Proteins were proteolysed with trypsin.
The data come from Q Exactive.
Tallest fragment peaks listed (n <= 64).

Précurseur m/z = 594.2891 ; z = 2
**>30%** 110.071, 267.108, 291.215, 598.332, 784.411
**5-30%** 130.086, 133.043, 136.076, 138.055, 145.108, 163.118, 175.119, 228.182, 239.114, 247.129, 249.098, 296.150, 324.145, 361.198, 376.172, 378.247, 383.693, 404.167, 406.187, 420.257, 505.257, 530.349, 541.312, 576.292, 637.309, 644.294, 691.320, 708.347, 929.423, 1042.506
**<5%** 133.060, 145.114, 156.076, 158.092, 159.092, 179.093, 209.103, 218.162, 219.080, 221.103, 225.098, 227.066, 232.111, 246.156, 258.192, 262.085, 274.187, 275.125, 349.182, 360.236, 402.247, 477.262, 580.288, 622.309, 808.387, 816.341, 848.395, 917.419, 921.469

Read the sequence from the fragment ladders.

The precursor at m/z 594.2891 with charge 2+ has a neutral mass of 1186.564 Da.

Starting from water plus a proton (19.018), the y series reads from the C-terminus:
y1 291.215: +272.197 = K(+144.10)
y2 378.247: +87.032 = S
y3 541.312: +163.065 = Y
y4 598.332: +57.020 = G
y5 784.411: +186.079 = W
y6 921.469: +137.058 = H
The gap from the last y ion to the whole peptide (MH+) is 266.10, which corresponds to maybe E + H; order not shown

Beginning at a proton (1.007), read the b ions from the N-terminus:
b2 267.108: +266.101 = maybe E + H; order not shown
b3 404.167: +137.059 = H

What the steps support is {266.101}HWGYSK[iTRAQ4plex]; they leave the rest open.

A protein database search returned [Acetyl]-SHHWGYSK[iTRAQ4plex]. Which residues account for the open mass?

Gap 266.101 -> [Acetyl]-SH (266.102)
Calculated mass 1186.564 Da; observed 1186.564 Da.

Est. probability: 99%
Peak annotations: y(1) +K[iTRAQ4plex] = 291.215; y(2) +S = 378.247; y(3) +Y = 541.312; y(4) +G = 598.332; y(5) +W = 784.411; y(6) +H = 921.469; b(2) +[Acetyl]-SH = 267.108; b(3) +H = 404.167; y(1)-NH3 = 274.187; y(2)-H2O = 360.236; b(2)-H2O = 249.098; a(2) = 239.114; a(3) = 376.172; internal HH-CO = 247.129; internal HH = 275.125; internal HW-CO = 296.150; internal HW = 324.145; Imm-H = 110.071; Imm-Y = 136.076; Imm-W = 159.092; whole tag = 145.108